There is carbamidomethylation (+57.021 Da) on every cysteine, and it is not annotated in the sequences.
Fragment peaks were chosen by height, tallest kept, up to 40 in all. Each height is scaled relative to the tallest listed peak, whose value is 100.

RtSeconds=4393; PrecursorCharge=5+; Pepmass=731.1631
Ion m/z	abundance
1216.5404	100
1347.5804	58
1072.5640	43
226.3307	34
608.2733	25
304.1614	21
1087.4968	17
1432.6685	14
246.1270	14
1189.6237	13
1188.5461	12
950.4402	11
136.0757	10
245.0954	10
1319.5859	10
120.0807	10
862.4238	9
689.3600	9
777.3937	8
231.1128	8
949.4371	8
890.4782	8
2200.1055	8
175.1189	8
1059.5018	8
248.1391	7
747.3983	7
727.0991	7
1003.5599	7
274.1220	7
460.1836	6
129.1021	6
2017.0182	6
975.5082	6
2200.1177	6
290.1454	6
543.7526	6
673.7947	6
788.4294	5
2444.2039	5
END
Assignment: GGENIYPAELEDFFHKHPQVQEAQVVGVKDDR - 0.60
Precursor neutral mass: 3650.779 Da
Peak identities: 175.1189 y1, 290.1454 y2, 689.3600 y6, 788.4294 y7, 1432.6685 b25^2+, 777.3937 y14-NH3^2+, 2200.1177 y19-NH3, 120.0807 immonium F, 136.0757 immonium Y
Apparently also in the isolation window: QFDSPM(+15.99)PSPFHGGSFTLPLDTVKDER (4+, m/z 731.10): 304.1614 y2, 747.3983 y6, 862.4238 y7, 975.5082 y8, 1072.5640 y9, 2200.1055 y20, 2444.2039 y22

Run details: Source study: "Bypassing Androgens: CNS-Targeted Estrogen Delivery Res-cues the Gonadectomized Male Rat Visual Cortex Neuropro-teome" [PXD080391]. The sample comes from Rattus norvegicus. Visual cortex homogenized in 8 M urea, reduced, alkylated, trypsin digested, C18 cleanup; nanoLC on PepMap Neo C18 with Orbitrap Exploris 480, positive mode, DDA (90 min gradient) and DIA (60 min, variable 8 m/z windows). Recorded for this sample: strain: Brown Norway; material: visual cortex. Proteolysis was carried out with trypsin. Tandem mass spectra were obtained on Orbitrap Exploris 480.